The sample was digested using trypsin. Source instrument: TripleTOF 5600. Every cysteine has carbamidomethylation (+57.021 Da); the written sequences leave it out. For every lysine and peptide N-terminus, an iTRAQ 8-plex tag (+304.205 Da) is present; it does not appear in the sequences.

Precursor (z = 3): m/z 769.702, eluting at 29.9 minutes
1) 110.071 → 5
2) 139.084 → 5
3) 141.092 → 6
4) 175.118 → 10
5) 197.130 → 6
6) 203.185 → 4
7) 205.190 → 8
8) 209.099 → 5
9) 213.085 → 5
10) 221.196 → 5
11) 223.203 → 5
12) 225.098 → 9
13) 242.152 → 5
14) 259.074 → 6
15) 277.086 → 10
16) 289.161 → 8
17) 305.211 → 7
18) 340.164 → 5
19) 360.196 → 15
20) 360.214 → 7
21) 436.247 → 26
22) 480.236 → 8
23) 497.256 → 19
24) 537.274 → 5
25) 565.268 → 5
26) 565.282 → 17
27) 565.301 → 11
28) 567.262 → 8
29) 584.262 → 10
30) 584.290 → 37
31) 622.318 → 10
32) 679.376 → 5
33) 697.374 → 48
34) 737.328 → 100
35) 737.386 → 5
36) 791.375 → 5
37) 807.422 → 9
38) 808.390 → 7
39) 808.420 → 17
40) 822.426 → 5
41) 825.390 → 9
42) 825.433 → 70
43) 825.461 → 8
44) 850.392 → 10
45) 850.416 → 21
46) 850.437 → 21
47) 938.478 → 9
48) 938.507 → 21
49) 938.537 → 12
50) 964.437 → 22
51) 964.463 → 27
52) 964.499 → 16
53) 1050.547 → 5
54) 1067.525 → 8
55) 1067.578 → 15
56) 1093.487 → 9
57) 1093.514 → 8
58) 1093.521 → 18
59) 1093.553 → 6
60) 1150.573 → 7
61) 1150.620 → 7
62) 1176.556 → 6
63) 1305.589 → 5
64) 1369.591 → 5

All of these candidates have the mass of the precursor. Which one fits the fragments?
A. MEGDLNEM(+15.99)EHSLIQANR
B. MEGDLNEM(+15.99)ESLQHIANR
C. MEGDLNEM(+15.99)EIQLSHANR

Answer: C

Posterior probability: 99%
Fragment assignments: 175.118 [y1], 289.161 [y2], 360.196 [y3], 497.256 [y4], 584.290 [y5], 697.374 [y6], 825.433 [y7], 938.507 [y8], 1067.578 [y9], 436.247 [b1], 565.301 [b2], 622.318 [b3], 850.437 [b5], 964.463 [b6], 1093.514 [b7], 1369.591 [b9], 480.236 [y4-NH3], 567.262 [y5-NH3], 679.376 [y6-H2O], 807.422 [y7-H2O], 808.420 [y7-NH3], 1050.547 [y9-NH3], 1176.556 [b8-CH4SO], 1305.589 [b9-CH4SO], 225.098 [SH internal], 259.074 [EM(+15.99)-H2O internal], 277.086 [EM(+15.99) internal], 110.071 [immonium H], 305.211 [cleaved tag]